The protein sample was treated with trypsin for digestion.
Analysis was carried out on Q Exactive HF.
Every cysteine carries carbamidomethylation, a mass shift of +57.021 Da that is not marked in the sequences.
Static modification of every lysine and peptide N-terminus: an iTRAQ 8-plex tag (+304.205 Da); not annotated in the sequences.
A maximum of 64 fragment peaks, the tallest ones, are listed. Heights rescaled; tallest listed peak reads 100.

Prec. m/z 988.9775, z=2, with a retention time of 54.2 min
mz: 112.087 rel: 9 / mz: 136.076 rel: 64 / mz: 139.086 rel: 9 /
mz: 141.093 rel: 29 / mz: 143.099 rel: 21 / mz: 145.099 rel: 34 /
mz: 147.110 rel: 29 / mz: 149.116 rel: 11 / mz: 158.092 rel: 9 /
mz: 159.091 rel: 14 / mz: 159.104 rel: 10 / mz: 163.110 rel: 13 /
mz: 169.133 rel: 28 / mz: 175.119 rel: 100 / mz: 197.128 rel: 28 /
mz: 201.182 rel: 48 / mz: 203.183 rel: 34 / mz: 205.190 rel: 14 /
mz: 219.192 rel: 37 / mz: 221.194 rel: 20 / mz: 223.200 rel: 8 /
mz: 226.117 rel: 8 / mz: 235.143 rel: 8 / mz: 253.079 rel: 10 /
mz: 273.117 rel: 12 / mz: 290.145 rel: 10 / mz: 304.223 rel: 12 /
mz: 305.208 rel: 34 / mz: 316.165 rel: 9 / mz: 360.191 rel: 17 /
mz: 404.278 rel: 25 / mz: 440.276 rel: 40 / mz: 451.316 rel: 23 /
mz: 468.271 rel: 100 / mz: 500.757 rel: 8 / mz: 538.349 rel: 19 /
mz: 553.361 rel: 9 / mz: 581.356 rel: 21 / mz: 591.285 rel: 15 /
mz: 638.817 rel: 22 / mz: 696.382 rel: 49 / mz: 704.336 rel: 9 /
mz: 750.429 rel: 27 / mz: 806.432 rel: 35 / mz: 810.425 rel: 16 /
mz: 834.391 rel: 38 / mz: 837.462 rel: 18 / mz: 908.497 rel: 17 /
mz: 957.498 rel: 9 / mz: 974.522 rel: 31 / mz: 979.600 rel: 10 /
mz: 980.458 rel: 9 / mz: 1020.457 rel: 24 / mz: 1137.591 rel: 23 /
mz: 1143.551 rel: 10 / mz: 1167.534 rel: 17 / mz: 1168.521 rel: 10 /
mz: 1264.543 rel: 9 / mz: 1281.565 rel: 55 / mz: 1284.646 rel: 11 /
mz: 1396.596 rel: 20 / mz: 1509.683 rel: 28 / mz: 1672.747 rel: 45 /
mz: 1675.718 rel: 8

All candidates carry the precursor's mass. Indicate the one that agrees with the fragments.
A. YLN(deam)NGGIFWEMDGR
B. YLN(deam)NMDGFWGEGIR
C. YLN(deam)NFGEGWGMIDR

Answer: C
How many b and y ions does each candidate match? 9 for A, 9 for B and 15 for C.

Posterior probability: 99%
Identified fragments: y1 175.119 | b1 468.271 | imm. Y 136.076 | y11 1281.565 | b3 696.382 | a1 440.276 | y7 834.391 | y13 1509.683 | y9 1020.457 | b2 581.356 | y12 1396.596 | y10 1167.534 | b4 810.425 | y5 591.285 | imm. W 159.091 | y2-NH3 273.117 | y2 290.145 | b7 1143.551 | precursor-NH3++ 980.458 | imm. R-NH3 112.087 | y11-NH3 1264.543 | y1-NH3 158.092 | b5 957.498 | a2 553.361